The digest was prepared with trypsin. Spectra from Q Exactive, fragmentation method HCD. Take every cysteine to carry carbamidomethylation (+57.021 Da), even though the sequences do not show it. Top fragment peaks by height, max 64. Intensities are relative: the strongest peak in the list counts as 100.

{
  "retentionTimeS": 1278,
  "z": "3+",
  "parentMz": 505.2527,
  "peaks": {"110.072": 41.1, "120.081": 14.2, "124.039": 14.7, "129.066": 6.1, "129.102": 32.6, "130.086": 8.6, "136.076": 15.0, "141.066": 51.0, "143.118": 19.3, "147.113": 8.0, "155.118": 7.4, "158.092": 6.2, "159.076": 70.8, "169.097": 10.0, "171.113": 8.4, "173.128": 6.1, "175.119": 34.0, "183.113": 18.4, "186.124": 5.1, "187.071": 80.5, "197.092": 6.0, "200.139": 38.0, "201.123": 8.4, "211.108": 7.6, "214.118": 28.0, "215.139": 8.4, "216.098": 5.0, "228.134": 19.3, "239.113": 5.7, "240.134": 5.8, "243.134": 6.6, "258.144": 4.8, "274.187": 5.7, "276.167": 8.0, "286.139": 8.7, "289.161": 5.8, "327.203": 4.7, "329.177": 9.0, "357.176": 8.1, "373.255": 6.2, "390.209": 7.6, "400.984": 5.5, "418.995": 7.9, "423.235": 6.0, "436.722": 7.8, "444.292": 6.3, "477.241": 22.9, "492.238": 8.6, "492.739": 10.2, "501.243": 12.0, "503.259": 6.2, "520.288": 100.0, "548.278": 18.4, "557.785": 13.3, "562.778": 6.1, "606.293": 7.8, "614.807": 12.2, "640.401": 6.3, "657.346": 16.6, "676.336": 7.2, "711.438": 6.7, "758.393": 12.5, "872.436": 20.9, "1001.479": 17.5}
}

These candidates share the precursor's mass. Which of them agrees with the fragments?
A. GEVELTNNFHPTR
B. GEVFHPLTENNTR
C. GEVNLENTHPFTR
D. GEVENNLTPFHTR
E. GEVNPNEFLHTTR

C
Compare the matched b and y ions: 7 for A, 7 for B, 15 for C, 8 for D and 6 for E.

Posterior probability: 0.99
What each peak is:
175.119 → y1+ +R
276.167 → y2+ +T
423.235 → y3+ +F
520.288 → y4+ +P
657.346 → y5+ +H
329.177 → y5++
758.393 → y6+ +T
872.436 → y7+ +N
436.722 → y7++
1001.479 → y8+ +E
501.243 → y8++
557.785 → y9++ +L
614.807 → y10++ +N
187.071 → b2+ +GE
286.139 → b3+ +V
158.092 → y1-NH3+
503.259 → y4-NH3+
492.238 → y8-H2O++
606.293 → y10-NH3++
159.076 → a2+
258.144 → a3+
186.124 → int. VN-CO
200.139 → int. NL-CO
214.118 → int. VN
215.139 → int. LE-CO
216.098 → int. NT
228.134 → int. NL
239.113 → int. TH
243.134 → int. LE
327.203 → int. VNL
357.176 → int. NLE
110.072 → immonium H
120.081 → immonium F
492.739 → y8-H2O++ isotope